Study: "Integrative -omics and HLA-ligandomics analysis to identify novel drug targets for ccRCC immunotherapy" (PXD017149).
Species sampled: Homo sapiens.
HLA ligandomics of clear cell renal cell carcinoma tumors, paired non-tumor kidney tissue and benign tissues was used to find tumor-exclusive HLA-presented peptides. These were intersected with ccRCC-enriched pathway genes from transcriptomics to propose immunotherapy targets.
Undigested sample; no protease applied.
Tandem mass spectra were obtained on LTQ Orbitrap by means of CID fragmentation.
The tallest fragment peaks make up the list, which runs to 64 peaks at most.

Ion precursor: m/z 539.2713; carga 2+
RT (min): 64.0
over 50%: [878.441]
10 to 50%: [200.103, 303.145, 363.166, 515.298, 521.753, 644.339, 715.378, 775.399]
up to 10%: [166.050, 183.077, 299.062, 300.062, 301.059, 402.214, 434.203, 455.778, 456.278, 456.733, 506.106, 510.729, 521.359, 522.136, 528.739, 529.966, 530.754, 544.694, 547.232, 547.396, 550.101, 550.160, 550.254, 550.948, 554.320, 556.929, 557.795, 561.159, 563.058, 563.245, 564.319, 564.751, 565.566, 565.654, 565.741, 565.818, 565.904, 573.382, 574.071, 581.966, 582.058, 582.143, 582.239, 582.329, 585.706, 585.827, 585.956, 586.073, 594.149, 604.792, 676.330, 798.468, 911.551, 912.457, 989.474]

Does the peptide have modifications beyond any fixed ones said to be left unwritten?
No, none.

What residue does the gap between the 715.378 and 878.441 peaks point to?
The match is tyrosine (Y): gap 163.063, residue mass 163.063.

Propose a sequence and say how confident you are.
AQYAEIVHF
ID confidence: very strong

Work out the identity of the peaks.
- b2-NH3, 183.077
- b2, 200.103
- y2, 303.145
- b3, 363.166
- y3, 402.214
- b4, 434.203
- b8(2+), 456.733
- y4, 515.298
- p-NH3(2+), 530.754
- b5, 563.245
- y5, 644.339
- b6, 676.330
- y6, 715.378
- b7, 775.399
- y7, 878.441
- b8, 912.457
- y8-NH3, 989.474